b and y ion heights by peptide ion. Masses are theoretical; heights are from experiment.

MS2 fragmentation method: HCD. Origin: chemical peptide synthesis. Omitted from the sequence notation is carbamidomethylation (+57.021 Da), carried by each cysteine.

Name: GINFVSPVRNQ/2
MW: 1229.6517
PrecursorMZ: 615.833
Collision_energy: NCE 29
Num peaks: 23
147.076 4 y1
171.113 15 b2
261.119 3 y2
285.156 52 b3
307.174 2 y5++
350.690 1 y6++
417.220 7 y3
432.224 22 b4
473.759 1 y8++
516.289 2 y4
530.780 1 y9++
531.293 7 b5
542.799 1 b10++
613.342 42 y5
618.325 2 b6
700.374 100 y6
715.377 1 b7
799.442 40 y7
814.446 1 b8
946.510 12 y8
970.547 2 b9
1060.553 6 y9
1084.590 1 b10

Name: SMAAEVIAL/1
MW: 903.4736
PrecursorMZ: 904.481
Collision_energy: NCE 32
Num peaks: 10
132.102 1 y1
203.139 7 y2
219.080 21 b2
290.117 57 b3
316.223 3 y3
361.154 49 b4
490.197 100 b5
589.265 69 b6
702.349 11 b7
773.386 3 b8

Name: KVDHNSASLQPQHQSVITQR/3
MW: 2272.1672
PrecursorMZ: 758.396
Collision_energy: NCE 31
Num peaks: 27
175.119 11 y1
343.198 9 b3
404.225 23 y3
476.746 7 b9++
480.257 6 b4
484.767 50 y8++
517.309 7 y4
540.775 22 b10++
589.302 8 b11++
594.299 7 b5
597.323 100 y10++
653.331 8 b12++
703.410 53 y6
721.860 20 b13++
785.890 21 b14++
796.929 10 y14++
831.468 55 y7
840.445 8 y15++
897.466 43 y16++
935.482 19 b17++
952.485 28 b9
965.996 46 y17++
968.527 58 y8
1023.509 13 y18++
1080.543 78 b10
1193.639 82 y10
1305.655 12 b12

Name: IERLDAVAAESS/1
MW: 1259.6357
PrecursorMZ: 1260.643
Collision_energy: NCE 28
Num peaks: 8
399.235 14 b3
627.346 100 b5
698.383 10 b6
797.452 7 b7
868.489 7 b8
1018.516 26 y10
1068.568 41 b10
1155.600 17 b11

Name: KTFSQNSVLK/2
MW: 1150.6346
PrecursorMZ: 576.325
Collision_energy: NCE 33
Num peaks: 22
147.113 62 y1
230.150 13 b2
260.197 51 y2
353.680 2 b6++
359.265 7 y3
377.218 4 b3
397.196 13 b7++
446.297 12 y4
461.753 2 y8++
464.250 1 b4
503.272 3 b9++
512.277 3 y9++
560.340 18 y5
592.309 6 b5
688.399 14 y6
706.352 8 b6
775.431 47 y7
793.384 25 b7
892.452 40 b8
922.499 100 y8
1005.536 35 b9
1023.547 95 y9

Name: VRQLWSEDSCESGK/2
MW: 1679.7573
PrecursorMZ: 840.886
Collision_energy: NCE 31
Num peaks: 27
147.113 35 y1
204.134 65 y2
256.177 19 b2
291.166 100 y3
384.235 11 b3
420.209 23 y4
497.319 30 b4
551.270 4 b9++
580.240 17 y5
649.272 5 y11++
667.272 68 y6
683.399 46 b5
770.431 14 b6
782.299 23 y7
791.352 7 y13++
899.473 25 b7
911.341 9 y8
998.373 37 y9
1014.500 86 b8
1101.532 22 b9
1184.452 19 y10
1261.563 18 b10
1297.536 9 y11
1390.606 40 b11
1425.595 7 y12
1477.638 20 b12
1534.659 19 b13

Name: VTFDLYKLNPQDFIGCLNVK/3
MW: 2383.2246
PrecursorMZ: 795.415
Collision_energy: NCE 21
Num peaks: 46
147.113 7 y1
201.123 61 b2
246.181 5 y2
348.192 1 b3
360.224 8 y3
402.226 5 y7++
463.219 16 b4
473.308 4 y4
475.760 6 y8++
533.273 2 y9++
547.798 5 b9++
576.303 18 b5
596.324 3 b10++
597.303 1 y10++
633.339 12 y5
645.829 98 y11++
660.353 12 b11++
690.360 100 y6
702.851 10 y12++
717.867 38 b12++
739.366 11 b6
759.393 2 y13++
791.401 31 b13++
803.444 39 y7
823.440 20 y14++
847.943 15 b14++
867.461 4 b7
876.454 2 b15++
904.972 46 y15++
950.513 22 y8
961.514 22 y16++
980.545 8 b8
1013.011 1 b17++
1019.027 31 y17++
1065.540 33 y9
1070.033 2 b18++
1092.562 71 y18++
1094.588 42 b9
1119.567 6 b19++
1143.085 9 y19++
1193.598 2 y10
1290.651 6 y11
1319.699 2 b11
1404.694 2 y12
1434.726 3 b12
1581.795 1 b13

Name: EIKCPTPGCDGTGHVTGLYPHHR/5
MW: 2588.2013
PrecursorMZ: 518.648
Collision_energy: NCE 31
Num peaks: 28
175.119 34 y1
225.122 15 y3++
243.134 14 b2
273.648 37 y4++
312.178 19 y2
425.223 9 y11+++
442.221 26 b8++
449.237 15 y3
477.913 11 y13+++
490.757 21 y8++
516.255 9 y14+++
531.260 16 b4
540.291 10 y9++
546.290 100 y4
569.599 11 y15+++
588.606 12 y16+++
608.820 8 y10++
620.957 54 y17+++
709.353 33 y5
716.366 20 y13++
729.360 15 b6
773.879 11 y14++
822.437 12 y6
853.894 9 y15++
879.458 25 y7
882.405 38 y16++
980.506 51 y8
1079.574 14 y9

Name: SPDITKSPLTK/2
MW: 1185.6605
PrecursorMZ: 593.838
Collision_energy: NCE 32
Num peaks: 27
147.113 28 y1
185.092 31 b2
248.160 40 y2
300.119 100 b3
337.216 1 y6++
361.245 4 y3
387.740 5 y7++
413.203 23 b4
413.719 4 b8++
444.282 15 y8++
458.297 41 y4
470.261 1 b9++
501.795 28 y9++
514.251 14 b5
520.785 3 b10++
545.329 41 y5
550.322 79 y10++
642.346 10 b6
673.424 30 y6
729.378 14 b7
774.472 90 y7
826.430 2 b8
887.556 28 y8
939.515 12 b9
1002.583 40 y9
1040.562 7 b10
1099.636 2 y10

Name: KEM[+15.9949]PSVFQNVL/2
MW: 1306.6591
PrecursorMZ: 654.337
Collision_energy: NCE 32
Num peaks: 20
132.102 8 y1
231.170 15 y2
258.145 2 b2
295.136 2 b5++
344.670 2 b6++
345.213 2 y3
405.180 38 b3
418.205 14 b7++
482.234 13 b8++
502.233 1 b4
539.255 31 b9++
588.790 25 b10++
620.340 1 y5
688.333 100 b6
835.402 51 b7
903.493 2 y8
963.460 41 b8
1050.529 1 y9
1077.503 59 b9
1176.572 3 b10

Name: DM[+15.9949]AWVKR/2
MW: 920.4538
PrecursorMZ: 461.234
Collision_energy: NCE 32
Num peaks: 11
175.119 25 y1
263.070 33 b2
294.684 7 y4++
303.214 15 y2
330.203 15 y5++
334.107 18 b3
402.282 33 y3
403.721 14 y6++
520.186 3 b4
588.362 60 y4
659.399 100 y5